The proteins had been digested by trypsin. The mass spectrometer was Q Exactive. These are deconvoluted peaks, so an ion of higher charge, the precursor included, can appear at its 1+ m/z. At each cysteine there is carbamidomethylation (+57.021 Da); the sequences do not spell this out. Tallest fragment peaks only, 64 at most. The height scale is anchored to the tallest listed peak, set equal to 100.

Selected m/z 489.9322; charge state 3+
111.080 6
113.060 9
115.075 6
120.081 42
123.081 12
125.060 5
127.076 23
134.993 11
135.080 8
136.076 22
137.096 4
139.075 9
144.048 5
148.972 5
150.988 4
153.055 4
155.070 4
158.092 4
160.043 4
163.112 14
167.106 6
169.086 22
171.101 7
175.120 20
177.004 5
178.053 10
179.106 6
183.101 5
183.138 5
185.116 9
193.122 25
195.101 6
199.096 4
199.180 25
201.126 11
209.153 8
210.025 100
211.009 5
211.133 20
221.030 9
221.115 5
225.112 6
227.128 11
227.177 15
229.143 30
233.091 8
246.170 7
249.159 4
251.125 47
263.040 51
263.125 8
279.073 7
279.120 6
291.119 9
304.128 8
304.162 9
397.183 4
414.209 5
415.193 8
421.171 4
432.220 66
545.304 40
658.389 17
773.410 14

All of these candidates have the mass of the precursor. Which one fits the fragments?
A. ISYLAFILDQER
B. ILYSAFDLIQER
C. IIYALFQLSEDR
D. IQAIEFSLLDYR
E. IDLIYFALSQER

Best fit: B

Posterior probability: 99%
Labelled peaks: 120.081 (Imm-F), 136.076 (Imm-Y), 158.092 (y1-NH3), 175.120 (y1), 199.180 (a2), 227.177 (b2), 304.162 (y2), 414.209 (y3-H2O), 415.193 (y3-NH3), 421.171 (int SAFD), 432.220 (y3), 545.304 (y4), 658.389 (y5), 773.410 (y6)